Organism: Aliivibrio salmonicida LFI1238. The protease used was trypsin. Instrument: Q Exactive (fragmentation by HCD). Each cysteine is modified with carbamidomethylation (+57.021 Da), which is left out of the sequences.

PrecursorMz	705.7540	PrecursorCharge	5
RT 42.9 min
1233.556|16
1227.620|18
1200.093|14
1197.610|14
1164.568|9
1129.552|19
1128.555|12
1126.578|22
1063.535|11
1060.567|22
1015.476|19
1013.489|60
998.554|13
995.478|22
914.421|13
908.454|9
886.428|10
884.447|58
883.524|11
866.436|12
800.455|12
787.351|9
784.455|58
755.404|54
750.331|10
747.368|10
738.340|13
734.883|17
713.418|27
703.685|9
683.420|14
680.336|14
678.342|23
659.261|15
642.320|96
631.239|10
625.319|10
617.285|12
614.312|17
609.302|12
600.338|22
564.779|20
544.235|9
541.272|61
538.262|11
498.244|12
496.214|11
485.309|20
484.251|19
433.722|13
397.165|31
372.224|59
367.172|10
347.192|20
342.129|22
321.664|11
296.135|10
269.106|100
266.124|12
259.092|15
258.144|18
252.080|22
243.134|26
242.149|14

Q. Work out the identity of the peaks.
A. {"347.192": "y3 +AEK", "484.251": "y4 +H", "541.272": "y5 +G", "642.320": "y6 +T", "321.664": "y6^2", "755.404": "y7 +L", "884.447": "y8 +E", "1013.489": "y9 +E", "1126.578": "y10 +L", "1197.610": "y11 +A", "914.421": "y17^2", "269.106": "b2 +MH", "397.165": "b3 +Q", "544.235": "b4 +F", "659.261": "b5 +D", "787.351": "b6 +K", "886.428": "b7 +V", "1128.555": "b9 +EL", "564.779": "b9^2", "1227.620": "b10 +V", "614.312": "b10^2", "678.342": "b11^2 +Q", "734.883": "b12^2 +I", "1063.535": "b18^2", "1164.568": "b20^2 +MA", "1200.093": "b21^2 +A", "258.144": "y2-H2O", "866.436": "y8-H2O", "433.722": "y8-H2O^2", "498.244": "y9-H2O^2", "242.149": "internal QI", "243.134": "internal EL", "259.092": "internal EE", "266.124": "internal HQ", "296.135": "internal TGH", "342.129": "internal PED", "367.172": "internal TGHA", "631.239": "internal PEDSMA"}

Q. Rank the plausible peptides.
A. MHQFDKVELVQITKPEDSMAALEELTGHAEK [99%]
Likely interfering peptide: VGTLLM(ox)QCAQDVAIDLPQK (3+, m/z 706.03): y3 372.224, y4 485.309, y5 600.338, y6 713.418, y7 784.455, y8 883.524, y9 998.554, b11 1233.556